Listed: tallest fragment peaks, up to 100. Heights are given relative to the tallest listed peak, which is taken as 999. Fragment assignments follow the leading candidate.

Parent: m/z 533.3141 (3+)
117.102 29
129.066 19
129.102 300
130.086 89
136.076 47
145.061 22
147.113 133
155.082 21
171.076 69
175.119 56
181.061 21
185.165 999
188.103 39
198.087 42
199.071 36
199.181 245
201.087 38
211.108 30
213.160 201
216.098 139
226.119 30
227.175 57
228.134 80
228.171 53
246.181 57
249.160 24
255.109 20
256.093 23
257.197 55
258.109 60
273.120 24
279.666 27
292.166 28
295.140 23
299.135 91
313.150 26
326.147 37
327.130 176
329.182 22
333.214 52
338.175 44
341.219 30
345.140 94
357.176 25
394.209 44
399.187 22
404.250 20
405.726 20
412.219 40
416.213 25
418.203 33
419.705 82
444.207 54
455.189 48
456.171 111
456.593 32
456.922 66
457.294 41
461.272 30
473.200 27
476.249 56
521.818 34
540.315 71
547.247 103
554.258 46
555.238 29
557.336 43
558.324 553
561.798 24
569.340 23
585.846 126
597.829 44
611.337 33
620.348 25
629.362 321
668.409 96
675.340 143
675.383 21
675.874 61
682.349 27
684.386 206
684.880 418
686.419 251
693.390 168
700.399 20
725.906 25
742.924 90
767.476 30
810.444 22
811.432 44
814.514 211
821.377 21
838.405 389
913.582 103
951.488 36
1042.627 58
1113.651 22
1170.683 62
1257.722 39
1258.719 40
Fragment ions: 147.113 y1+ +K, 246.181 y2+ +V, 333.214 y3+ +S, 404.250 y4+ +A, 461.272 y5+ +G, 558.324 y6+ +P, 279.666 y6++, 686.419 y7+ +K, 814.514 y8+ +K, 913.582 y9+ +V, 457.294 y9++, 1042.627 y10+ +E, 521.818 y10++, 557.336 y11++ +A, 1170.683 y12+ +G, 585.846 y12++, 1257.722 y13+ +S, 629.362 y13++, 693.390 y14++ +Q, 742.924 y15++ +V, 213.160 b2+ +LV, 341.219 b3+ +Q, 569.340 b11++, 129.102 y1-H2O+, 130.086 y1-NH3+, 228.171 y2-H2O+, 540.315 y6-H2O+, 668.409 y7-H2O+, 684.386 y14-H2O++, 684.880 y14-NH3++, 185.165 a2+, 129.066 int. GA, 145.061 int. SG, 155.082 int. PG, 188.103 int. QS-CO, 198.087 int. QS-H2O, 201.087 int. AE, 216.098 int. QS, 226.119 int. PGA, 228.134 int. VQ, 255.109 int. QSG-H2O, 257.197 int. KK, 258.109 int. GAE, 273.120 int. QSG, 313.150 int. PGAS, 345.140 int. SGAE, 357.176 int. GAEV, 412.219 int. PGASV, 1258.719 y13+ isotope
Top candidate: LVQSGAEVKKPGASVK (99%)
PTMs: none
Monoisotopic mass: 1596.9199 Da
Precursor mass error: +0.4 ppm
Share of listed intensity explained: 67%
Cleavages seen: 15 of 15
Order not shown by the fragments: none

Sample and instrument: The sample under study is from Homo sapiens. Recorded for this sample: clinical group: histologically normal; time: adult; material: gallbladder; extract: basic reversed-phase peptide fractionation; method: basic reversed-phase fractionation, LTQ Orbitrap Elite; fraction: 03. Ion dissociation was performed by HCD.